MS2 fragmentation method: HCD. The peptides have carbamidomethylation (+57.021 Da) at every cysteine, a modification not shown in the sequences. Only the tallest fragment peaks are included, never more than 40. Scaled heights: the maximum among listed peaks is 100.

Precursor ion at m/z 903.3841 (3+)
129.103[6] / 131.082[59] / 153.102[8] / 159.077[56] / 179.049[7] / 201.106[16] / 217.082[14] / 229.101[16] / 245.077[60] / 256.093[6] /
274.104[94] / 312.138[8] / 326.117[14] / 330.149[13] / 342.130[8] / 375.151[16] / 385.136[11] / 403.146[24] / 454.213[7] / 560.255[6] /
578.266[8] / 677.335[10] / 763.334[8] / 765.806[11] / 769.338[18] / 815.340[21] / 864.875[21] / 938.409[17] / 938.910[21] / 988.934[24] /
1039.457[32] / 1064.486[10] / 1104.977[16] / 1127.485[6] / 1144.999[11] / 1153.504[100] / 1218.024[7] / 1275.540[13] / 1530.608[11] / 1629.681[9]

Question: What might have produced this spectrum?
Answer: SADEPMTTFVVCNECGNRWKFC (confidence 99%)

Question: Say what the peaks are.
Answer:
131.082	a2
159.077	b2
179.049	y1
201.106	internal-PM-CO
217.082	internal-DE-CO
229.101	internal-PM
245.077	internal-DE
256.093	b3-H2O
274.104	b3
312.138	y4-NH3 2+
326.117	y2
330.149	internal-PMT
342.130	internal-DEP
375.151	a4
385.136	b4-H2O
403.146	b4
454.213	y3
578.266	internal-PMTTF
677.335	internal-PMTTFV
765.806	y11 2+
815.340	y12 2+
864.875	y13 2+
938.409	y14 2+
938.910	y14 2+ 13C
988.934	y15 2+
1039.457	y16 2+
1104.977	y17 2+
1127.485	y8
1144.999	y18-NH3 2+
1153.504	y18 2+
1218.024	y19 2+
1275.540	y20 2+
1530.608	y11
1629.681	y12

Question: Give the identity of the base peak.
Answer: At m/z 1153.504: y18 2+, corresponding to the last 18 residues (PMTTFVVCNECGNRWKFC), charge 2+.

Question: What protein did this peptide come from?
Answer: Transcription elongation factor A protein 1 (TCEA1, P23193), residues 280 to 301.

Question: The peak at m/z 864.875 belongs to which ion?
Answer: The signal at m/z 864.875 corresponds to y13 2+, namely the last 13 residues (VVCNECGNRWKFC), charge 2+.

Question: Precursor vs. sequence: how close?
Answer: The deviation from the calculated m/z of 903.3835 is +0.6 ppm.